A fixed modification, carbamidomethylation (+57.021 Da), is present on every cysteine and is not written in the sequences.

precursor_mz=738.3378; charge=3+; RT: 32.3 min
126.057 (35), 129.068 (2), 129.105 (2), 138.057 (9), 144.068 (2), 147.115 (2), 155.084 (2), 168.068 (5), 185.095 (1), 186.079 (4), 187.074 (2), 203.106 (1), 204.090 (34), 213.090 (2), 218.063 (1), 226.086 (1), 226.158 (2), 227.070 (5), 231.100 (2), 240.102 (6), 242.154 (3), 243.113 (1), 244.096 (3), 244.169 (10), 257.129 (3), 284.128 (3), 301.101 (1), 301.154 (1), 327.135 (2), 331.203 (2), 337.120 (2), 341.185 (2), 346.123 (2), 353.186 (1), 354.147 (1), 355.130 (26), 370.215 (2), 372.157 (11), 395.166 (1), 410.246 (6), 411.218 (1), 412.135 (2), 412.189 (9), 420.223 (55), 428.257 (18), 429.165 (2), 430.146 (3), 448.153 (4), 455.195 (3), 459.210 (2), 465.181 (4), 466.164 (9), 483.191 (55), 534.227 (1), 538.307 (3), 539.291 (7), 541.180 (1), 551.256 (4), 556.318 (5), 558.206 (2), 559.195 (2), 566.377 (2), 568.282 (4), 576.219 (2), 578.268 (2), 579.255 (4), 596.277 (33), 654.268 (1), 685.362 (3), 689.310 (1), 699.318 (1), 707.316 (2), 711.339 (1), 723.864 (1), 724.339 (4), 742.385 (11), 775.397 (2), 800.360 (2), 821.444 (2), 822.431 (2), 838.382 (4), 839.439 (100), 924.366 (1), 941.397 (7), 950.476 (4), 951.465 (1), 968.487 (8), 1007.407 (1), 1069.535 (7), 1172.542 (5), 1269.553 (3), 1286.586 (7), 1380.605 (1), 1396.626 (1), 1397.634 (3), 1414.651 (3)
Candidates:
#1 KQDQQLQNCTEPGEQPSPK with an M+1 precursor, 25%
#2 KQDQQLQN[Deamidated]CTEPGEQPSPK, 15%
#3 KQDQQLQ[Deamidated]NCTEPGEQPSPK, 15%
#4 KQDQQ[Deamidated]LQNCTEPGEQPSPK, 15%
#5 something else, 30%
Precursor neutral mass: 2211.992 Da (M+1 peak)
Annotated peaks (top candidate): {"839.439": "y8", "420.223": "y8^2", "596.277": "int PGEQPS", "428.257": "y4", "372.157": "int QDQ", "742.385": "y7", "244.169": "y2", "412.189": "int PGEQ", "968.487": "y9", "1069.535": "y10", "539.291": "y5-NH3", "410.246": "y4-H2O", "556.318": "y5", "950.476": "y9-H2O", "284.128": "int EPG", "685.362": "y6", "538.307": "y5-H2O", "226.158": "y2-H2O", "331.203": "y3", "370.215": "int QQL", "147.115": "y1", "129.105": "y1-H2O", "411.218": "y8-H2O^2", "951.465": "y9-NH3"}

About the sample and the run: Biological source: Homo sapiens. The experiment used HCD for fragmentation.